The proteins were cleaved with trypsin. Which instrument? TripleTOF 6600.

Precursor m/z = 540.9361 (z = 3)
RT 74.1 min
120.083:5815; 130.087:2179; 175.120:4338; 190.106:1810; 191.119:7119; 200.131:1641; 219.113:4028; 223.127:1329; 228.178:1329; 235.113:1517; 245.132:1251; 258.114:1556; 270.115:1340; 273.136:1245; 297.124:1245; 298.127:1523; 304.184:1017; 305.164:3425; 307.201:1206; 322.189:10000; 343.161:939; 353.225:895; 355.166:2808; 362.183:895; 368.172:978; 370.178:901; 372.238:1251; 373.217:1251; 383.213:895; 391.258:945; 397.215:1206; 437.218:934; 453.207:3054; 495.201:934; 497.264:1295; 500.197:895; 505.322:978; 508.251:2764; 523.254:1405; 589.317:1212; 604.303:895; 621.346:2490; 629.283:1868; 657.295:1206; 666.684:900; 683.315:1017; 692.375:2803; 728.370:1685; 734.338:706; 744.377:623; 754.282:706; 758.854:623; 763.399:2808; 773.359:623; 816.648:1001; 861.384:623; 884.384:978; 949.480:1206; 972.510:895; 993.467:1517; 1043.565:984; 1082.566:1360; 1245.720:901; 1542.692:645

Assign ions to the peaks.
immonium F	120.08
y1	175.12
a2	191.12
b2	219.11
y2-NH3	305.16
y2	322.19
y3	437.22
y4	508.25
y5-NH3	604.30
y5	621.35
y6	692.38
y7	763.40
y9	949.48

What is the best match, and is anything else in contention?
  AFVPEQADAALADFR	secure

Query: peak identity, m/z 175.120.
What appears at m/z 175.120 is y1, namely the last residue (R), charge 1+.

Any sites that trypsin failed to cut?
None were missed.